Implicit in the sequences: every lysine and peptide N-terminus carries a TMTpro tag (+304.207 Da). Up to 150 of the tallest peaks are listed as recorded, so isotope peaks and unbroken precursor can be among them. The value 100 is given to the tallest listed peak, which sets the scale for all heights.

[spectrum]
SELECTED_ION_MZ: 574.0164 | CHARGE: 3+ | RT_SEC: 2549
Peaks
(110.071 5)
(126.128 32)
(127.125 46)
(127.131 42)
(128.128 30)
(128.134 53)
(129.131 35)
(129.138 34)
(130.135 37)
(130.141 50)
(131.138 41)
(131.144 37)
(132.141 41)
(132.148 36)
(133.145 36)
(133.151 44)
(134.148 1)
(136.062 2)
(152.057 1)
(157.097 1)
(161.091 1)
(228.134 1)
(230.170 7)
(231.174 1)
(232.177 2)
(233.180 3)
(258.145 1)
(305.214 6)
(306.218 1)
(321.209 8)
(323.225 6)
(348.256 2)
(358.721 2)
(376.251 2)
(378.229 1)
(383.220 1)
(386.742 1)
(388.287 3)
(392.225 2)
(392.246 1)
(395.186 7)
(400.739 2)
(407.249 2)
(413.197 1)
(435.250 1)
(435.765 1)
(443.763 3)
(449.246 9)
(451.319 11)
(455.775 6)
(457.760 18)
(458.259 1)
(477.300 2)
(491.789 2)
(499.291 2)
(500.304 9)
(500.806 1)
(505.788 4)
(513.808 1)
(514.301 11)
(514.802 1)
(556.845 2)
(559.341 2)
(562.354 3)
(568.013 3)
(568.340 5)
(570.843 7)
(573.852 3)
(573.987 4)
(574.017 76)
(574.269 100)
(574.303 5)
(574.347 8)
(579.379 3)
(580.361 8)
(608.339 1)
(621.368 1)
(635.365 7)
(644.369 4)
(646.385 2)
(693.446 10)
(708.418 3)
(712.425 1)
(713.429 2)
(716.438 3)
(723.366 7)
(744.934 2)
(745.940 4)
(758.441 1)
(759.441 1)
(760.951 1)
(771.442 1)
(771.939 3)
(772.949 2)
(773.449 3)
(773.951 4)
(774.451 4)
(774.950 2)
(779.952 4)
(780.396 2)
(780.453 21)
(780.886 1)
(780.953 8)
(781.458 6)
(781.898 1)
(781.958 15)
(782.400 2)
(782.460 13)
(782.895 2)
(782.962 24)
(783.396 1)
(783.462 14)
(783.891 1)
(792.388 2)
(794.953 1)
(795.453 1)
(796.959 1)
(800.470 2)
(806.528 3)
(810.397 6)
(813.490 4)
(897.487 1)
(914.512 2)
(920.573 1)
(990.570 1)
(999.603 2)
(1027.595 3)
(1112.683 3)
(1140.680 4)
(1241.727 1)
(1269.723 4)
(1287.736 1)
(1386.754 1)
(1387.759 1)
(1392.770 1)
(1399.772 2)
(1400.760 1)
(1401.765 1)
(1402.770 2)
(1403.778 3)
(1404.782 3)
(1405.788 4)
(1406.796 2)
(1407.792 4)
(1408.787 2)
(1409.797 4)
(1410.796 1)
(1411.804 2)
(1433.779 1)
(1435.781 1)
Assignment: RTTHNIIEK
P(correct): 0.99
PTMs: only the fixed ones | Mass error: -0.9 ppm | Intensity explained: 66% | Bond coverage: 5 of 8 | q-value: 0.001 | From protein: Sterol regulatory element-binding protein 2 (SREBF2, Q12772) | Position in protein: 332-340 | Protein's organism: Homo sapiens | Measured neutral mass: 1719.027 Da
Assigned peaks:
precursor+++: 574.02
tag reporter: 128.13
tag reporter: 130.14
tag reporter: 127.13
tag reporter: 133.15
tag reporter: 127.13
tag reporter: 132.14
tag reporter: 131.14
tag reporter: 130.14
tag reporter: 131.14
tag reporter: 132.15
tag reporter: 133.15
tag reporter: 129.13
tag reporter: 129.14
tag reporter: 126.13
tag reporter: 128.13
b5++: 457.76
b6++: 514.30
y1: 451.32
y3: 693.45
b5-NH3++: 449.25
y2: 580.36
precursor+++ iso1: 574.35
b8++: 635.37
b7++: 570.84
whole tag: 305.21
imm. H: 110.07
precursor-NH3+++: 568.34
b7: 1140.68
b8: 1269.72
b6-NH3++: 505.79
a7: 1112.68
y4: 806.53
y2-H2O: 562.35
b6: 1027.60
precursor-H2O+++: 568.01
b5: 914.51
b4-NH3++: 392.23
b4: 800.47
a6: 999.60
b4++: 400.74
b3-NH3: 646.39
y5: 920.57
y8-H2O: 1241.73
y8-H2O++: 621.37
b6++ iso1: 514.80
b5++ iso1: 458.26
b5-NH3: 897.49
tag reporter: 134.15
whole tag iso1: 306.22

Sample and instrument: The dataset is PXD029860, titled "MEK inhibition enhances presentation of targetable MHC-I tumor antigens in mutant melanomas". Organism(s): Homo sapiens. The study asks how MEK inhibition changes the repertoire of MHC-I-presented peptides in NRAS or BRAF mutant melanoma cell lines. Quantitative immunopeptidomics, with ubiquitination and protein expression profiling, compared MEK inhibitor-treated cells with controls to find upregulated tumor antigens that can then be targeted with pMHC-specific T cell engagers and antibody drug conjugates. The digestion used trypsin. Instrument: Orbitrap Exploris 480, HCD.